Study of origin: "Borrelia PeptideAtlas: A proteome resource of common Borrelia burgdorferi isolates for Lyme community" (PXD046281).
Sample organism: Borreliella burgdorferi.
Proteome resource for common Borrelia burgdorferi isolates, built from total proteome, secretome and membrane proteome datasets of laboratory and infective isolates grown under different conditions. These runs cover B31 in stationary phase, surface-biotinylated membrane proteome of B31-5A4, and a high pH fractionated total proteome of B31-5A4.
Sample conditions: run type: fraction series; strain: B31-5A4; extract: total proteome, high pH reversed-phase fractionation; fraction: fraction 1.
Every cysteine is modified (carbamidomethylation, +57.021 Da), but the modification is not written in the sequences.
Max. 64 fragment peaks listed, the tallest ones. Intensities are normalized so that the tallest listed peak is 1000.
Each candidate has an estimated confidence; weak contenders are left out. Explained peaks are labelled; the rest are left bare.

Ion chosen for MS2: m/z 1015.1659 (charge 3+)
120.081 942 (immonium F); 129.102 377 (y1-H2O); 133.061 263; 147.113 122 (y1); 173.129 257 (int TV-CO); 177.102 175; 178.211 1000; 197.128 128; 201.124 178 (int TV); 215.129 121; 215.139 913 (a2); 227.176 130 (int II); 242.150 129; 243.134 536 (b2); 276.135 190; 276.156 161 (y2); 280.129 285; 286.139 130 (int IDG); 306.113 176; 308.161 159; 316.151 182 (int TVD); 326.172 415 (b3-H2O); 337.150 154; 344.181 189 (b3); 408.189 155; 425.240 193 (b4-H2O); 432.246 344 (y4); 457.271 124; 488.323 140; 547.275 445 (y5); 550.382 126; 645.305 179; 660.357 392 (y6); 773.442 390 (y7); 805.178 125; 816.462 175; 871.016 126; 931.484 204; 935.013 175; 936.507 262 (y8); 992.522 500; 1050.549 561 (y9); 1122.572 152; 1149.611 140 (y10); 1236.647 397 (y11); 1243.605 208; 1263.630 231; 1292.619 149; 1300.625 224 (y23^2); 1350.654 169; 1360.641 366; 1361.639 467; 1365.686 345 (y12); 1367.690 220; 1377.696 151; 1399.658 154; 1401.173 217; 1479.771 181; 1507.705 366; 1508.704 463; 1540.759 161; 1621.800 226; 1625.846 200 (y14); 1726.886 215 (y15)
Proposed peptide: EITVDENNSDAKTFLESVNYIIDGVEK as its M+1 isotope
How sure: fairly high
Mods: none | Calculated mass: 3041.4717 Da | Matched intensity: 50% | Bonds covered: 16 of 26 | Observed mass: 3042.476 Da (M+1 peak) | Residues whose order the peaks leave open: E1-I2, D5-K12, F14-L15, G24-V25